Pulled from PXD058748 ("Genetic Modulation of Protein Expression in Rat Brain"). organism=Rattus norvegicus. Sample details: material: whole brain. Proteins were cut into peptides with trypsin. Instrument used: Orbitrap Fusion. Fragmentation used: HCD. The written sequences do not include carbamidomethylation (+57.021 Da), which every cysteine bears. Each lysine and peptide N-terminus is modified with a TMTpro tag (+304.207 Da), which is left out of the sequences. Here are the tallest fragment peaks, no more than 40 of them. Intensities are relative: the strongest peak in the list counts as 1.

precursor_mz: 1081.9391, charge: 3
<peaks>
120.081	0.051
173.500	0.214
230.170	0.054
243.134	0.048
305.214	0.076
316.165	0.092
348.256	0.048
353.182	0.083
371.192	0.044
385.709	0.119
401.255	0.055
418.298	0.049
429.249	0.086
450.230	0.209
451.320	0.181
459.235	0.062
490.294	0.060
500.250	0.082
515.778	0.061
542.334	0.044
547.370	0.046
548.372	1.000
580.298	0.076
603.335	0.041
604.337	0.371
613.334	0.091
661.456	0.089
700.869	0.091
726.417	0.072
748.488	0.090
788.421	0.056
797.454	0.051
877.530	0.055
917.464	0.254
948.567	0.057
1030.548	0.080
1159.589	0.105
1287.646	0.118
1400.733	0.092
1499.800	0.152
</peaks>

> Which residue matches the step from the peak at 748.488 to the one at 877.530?
Peak-to-peak difference 129.042; matches glutamate (E), residue mass 129.043.

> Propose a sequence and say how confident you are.
NANPSELEQIVPSPAFILAAESLPK
Certainty: 99%

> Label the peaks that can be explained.
120.081 (immonium F) | 243.134 (internal-EL) | 305.214 (intact tag) | 316.165 (internal-PAF) | 353.182 (internal-PSPA) | 371.192 (internal-LEQ) | 429.249 (internal-PAFI) | 451.320 (y1) | 490.294 (b2) | 500.250 (internal-PSPAF) | 542.334 (internal-PAFIL) | 548.372 (y2) | 604.337 (b3) | 613.334 (internal-PSPAFI) | 661.456 (y3) | 748.488 (y4) | 788.421 (b5) | 877.530 (y5) | 917.464 (b6) | 948.567 (y6) | 1030.548 (b7) | 1159.589 (b8) | 1287.646 (b9) | 1400.733 (b10) | 1499.800 (b11)

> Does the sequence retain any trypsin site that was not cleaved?
None.